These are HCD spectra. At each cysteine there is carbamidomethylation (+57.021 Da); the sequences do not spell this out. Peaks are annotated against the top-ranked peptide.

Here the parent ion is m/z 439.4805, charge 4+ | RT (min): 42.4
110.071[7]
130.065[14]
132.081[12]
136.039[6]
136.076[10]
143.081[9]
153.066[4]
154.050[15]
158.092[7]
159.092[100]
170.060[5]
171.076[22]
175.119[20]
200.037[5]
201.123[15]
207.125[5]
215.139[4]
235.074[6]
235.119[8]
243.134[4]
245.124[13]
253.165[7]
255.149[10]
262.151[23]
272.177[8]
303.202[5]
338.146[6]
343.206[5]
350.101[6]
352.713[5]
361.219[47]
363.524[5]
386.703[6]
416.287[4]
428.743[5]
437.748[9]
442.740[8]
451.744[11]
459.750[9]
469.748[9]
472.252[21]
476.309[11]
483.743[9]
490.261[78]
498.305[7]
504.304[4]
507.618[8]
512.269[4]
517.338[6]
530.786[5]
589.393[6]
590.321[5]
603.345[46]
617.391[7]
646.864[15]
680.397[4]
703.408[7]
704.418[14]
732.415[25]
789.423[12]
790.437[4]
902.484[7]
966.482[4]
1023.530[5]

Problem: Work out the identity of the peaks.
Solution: {"175.119": "y1+ +R", "262.151": "y2+ +S", "361.219": "y3+ +V", "490.261": "y4+ +E", "603.345": "y5+ +L", "789.423": "y6+ +W", "1023.530": "y8+ +PH", "512.269": "y8++", "590.321": "y9++ +R", "646.864": "y10++ +L", "703.408": "y11++ +L", "507.618": "y12+++ +D", "235.074": "b2+ +SM[Oxidation]", "350.101": "b3+ +D", "966.482": "b8+", "483.743": "b8++", "158.092": "y1-NH3+", "245.124": "y2-NH3+", "343.206": "y3-H2O+", "472.252": "y4-H2O+", "386.703": "y6-NH3++", "171.076": "b2-CH4SO+", "902.484": "b8-CH4SO+", "207.125": "int(PH-CO)", "215.139": "int(LE-CO)", "235.119": "int(PH)", "243.134": "int(LE)", "498.305": "int(DLLR)", "504.304": "int(LRPH)", "110.071": "immonium H", "159.092": "immonium W"}

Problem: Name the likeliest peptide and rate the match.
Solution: SM[Oxidation]DLLRPHWLEVSR [99%]

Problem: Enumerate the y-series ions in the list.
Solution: y1, y2, y3, y4, y5, y6, y8, y9, y10, y11 and y12.